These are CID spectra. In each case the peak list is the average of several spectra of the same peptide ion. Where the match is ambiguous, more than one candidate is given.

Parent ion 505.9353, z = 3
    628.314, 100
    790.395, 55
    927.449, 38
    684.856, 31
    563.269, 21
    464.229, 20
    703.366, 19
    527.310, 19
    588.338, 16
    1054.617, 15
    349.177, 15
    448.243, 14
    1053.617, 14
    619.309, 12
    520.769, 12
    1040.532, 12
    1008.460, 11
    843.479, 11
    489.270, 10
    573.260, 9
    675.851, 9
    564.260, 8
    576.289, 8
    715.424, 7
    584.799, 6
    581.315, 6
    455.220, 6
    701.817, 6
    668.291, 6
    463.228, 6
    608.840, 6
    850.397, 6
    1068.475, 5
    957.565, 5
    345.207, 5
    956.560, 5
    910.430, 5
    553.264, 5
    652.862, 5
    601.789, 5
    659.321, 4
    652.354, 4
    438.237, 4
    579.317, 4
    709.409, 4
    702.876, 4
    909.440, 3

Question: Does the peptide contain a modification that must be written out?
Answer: No, there is none to report.

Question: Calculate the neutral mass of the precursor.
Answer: In daltons, 1514.784, from (m/z − 1.00728) × 3.

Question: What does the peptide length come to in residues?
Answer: A total of 13 residues.

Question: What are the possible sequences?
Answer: FLSQLHSDVSNLR 99%

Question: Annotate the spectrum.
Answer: 489.270: y4 | 588.338: y5 | 703.366: y6 | 790.395: y7 | 927.449: y8 | 464.229: y8^2 | 1040.532: y9 | 520.769: y9^2 | 584.799: y10^2 | 628.314: y11^2 | 684.856: y12^2 | 909.440: y8-H2O | 455.220: y8-H2O^2 | 576.289: y10-NH3^2 | 619.309: y11-H2O^2 | 675.851: y12-H2O^2 | 910.430: b8-H2O

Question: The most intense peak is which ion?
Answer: Ion: y11^2. m/z: 628.314. Corresponds to the last 11 residues (SQLHSDVSNLR), charge 2+.

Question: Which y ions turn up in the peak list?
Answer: y4, y5, y6, y7, y8, y9, y10, y11 and y12.